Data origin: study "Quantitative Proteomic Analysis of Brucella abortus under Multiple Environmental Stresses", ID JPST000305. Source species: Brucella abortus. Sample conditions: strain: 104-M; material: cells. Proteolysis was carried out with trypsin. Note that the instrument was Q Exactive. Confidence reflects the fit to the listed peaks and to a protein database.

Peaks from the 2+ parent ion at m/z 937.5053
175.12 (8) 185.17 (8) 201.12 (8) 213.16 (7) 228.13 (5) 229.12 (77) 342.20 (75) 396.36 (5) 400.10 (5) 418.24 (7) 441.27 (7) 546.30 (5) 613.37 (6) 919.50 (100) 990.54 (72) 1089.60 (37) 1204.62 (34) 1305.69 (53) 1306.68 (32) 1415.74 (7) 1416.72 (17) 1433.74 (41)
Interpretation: VELVQTDVAPLYQGVSR
Conf.: very high
PTMs: none
Chemical formula: C83H136N22O27
Protein: Glycine betaine/L-proline ABC transporter, periplasmic glycine betaine-binding protein, hypothetical (BruAb2_0494, Q578M1)
Taxon: Brucella abortus
Measured neutral mass: 1872.996 Da
Order not shown by the fragments: V1-E2, P10-Y12, G14-S16
Annotated peaks: y1 (175.12), y4 (418.24), y5 (546.30), y8 (919.50), y9 (990.54), y10 (1089.60), y11 (1204.62), y12 (1305.69), y13 (1433.74), b2 (229.12), b3 (342.20), b4 (441.27), y13-H2O (1415.74), y13-NH3 (1416.72), a2 (201.12), int. LV-CO (185.17), int. LV (213.16), int. VQ (228.13)